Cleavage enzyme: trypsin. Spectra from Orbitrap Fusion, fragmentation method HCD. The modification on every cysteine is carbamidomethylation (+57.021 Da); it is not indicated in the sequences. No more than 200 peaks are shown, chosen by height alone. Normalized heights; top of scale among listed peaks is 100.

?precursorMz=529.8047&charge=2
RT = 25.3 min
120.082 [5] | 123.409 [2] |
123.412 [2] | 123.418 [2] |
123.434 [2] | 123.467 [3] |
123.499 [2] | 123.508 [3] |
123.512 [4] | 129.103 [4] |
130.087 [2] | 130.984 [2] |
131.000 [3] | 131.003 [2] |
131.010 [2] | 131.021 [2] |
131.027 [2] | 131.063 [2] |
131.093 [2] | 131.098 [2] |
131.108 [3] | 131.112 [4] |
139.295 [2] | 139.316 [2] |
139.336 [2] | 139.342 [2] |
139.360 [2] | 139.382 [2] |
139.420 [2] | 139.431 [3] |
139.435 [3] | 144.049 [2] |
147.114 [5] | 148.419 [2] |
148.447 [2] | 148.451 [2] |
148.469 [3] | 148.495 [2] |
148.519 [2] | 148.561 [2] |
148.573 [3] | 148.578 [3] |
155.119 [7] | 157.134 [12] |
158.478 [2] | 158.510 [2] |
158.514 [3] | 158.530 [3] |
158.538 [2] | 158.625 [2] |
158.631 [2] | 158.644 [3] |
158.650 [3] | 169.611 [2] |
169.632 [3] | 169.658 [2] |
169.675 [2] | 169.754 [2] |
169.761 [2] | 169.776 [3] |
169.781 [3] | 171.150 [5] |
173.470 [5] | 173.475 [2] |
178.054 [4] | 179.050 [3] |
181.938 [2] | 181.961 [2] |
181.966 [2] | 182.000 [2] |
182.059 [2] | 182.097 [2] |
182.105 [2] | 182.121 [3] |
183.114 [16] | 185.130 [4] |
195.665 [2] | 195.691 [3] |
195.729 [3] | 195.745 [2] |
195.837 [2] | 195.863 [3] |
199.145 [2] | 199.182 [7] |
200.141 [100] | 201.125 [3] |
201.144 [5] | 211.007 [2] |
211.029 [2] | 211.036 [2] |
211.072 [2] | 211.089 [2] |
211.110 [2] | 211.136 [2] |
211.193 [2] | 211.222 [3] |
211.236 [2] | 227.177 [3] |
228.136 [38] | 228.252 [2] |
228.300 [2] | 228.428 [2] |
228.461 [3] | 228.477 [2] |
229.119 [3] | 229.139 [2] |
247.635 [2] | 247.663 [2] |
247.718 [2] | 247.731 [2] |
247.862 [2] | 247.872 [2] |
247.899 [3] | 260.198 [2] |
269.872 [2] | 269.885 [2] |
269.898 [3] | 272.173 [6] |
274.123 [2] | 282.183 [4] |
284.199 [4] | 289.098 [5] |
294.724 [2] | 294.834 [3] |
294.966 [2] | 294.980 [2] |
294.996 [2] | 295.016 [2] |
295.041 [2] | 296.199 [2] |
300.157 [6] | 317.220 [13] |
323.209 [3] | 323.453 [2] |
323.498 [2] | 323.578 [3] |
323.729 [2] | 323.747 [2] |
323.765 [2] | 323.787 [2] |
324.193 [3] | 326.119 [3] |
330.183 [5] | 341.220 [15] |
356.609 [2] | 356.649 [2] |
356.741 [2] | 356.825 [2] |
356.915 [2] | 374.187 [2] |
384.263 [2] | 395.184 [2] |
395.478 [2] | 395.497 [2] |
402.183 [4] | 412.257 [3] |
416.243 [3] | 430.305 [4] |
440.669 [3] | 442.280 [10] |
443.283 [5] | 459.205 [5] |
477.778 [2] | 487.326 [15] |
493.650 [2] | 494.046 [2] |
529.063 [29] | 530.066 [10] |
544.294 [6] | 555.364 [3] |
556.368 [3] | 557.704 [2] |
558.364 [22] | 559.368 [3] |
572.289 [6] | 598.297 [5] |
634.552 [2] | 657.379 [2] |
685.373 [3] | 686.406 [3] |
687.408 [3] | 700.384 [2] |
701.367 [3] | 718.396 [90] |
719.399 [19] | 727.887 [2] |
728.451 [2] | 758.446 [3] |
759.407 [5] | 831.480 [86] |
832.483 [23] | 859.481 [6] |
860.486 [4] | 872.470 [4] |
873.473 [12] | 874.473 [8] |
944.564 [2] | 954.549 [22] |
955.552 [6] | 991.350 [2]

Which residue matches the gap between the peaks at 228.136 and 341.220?
Peak-to-peak difference 113.084; matches leucine or isoleucine (L/I), residue mass 113.084.

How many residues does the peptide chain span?
10 residues in total.

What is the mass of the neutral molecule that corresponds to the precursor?
The expression (m/z − 1.00728) × 2 evaluates to 1057.595 Da.

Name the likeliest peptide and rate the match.
NLICAGLGLK
Confidence in the match: 99%

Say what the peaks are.
129.103 (y1-H2O); 130.087 (y1-NH3); 147.114 (y1); 199.182 (int. LI-CO); 200.141 (a2); 201.144 (a2 M+1); 211.110 (b2-NH3); 227.177 (int. LI); 228.136 (b2); 260.198 (y2); 274.123 (int. IC); 284.199 (int. LGL); 289.098 (int. CAG); 317.220 (y3); 323.209 (b3-H2O); 324.193 (b3-NH3); 341.220 (b3); 402.183 (int. ICAG); 416.243 (y8++); 430.305 (y4); 487.326 (y5); 544.294 (a5); 558.364 (y6); 559.368 (y6 M+1); 572.289 (b5); 701.367 (y7-NH3); 718.396 (y7); 719.399 (y7 M+1); 831.480 (y8); 832.483 (y8 M+1); 944.564 (y9)
Probable co-eluting peptide: AIDAMIPIGR/2 at m/z 528.80, with 185.130 (b2); 300.157 (b3); 442.280 (y4); 555.364 (y5); 686.406 (y6); 872.470 (y8)